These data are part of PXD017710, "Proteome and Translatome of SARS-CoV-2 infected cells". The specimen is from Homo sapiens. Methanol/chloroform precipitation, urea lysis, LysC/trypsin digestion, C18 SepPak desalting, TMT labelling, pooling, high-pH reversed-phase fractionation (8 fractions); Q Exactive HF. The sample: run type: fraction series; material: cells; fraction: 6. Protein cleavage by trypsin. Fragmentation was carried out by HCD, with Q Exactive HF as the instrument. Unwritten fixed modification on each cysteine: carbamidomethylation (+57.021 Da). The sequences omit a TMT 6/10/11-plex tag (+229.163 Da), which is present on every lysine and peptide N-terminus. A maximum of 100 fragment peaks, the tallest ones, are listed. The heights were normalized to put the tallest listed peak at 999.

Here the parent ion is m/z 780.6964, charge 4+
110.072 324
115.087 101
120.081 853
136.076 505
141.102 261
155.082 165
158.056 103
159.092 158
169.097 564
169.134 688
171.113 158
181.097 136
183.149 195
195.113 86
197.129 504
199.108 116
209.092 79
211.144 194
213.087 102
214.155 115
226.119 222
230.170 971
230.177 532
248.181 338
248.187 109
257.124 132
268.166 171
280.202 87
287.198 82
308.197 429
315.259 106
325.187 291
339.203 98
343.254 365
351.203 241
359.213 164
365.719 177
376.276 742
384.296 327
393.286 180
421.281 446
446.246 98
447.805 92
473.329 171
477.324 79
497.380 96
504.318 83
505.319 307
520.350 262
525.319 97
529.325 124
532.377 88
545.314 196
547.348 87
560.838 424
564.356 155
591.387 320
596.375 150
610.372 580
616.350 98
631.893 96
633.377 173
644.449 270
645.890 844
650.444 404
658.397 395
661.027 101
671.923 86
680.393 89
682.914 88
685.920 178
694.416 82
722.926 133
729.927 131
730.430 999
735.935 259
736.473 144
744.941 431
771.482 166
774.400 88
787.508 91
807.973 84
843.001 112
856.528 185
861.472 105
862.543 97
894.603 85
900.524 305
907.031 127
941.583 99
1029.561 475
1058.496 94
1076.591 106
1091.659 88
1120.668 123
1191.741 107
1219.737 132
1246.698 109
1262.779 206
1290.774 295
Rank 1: LPPLPVTPGM[Oxidation]EGAGVVIAVGEGVSDRK
Conf.: 0.90
Other contenders: none close
PTMs: oxidation on M10 | Calculated monoisotopic mass: 3118.7466 Da | Precursor error: +3.2 ppm | Protein match: Synaptic vesicle membrane protein VAT-1 homolog (VAT1, Q99536) | Location: 103-129 | Organism: Homo sapiens | Neutral mass: 3118.756 Da
Ion assignments: 230.170 intact tag; 376.276 y1; 650.444 b4; 343.254 b1; 359.213 y4-NH3++; 729.927 y12++; 1246.698 y10; 315.259 a1; 1076.591 y8; 680.393 y11++; 532.377 y2; 807.973 y14++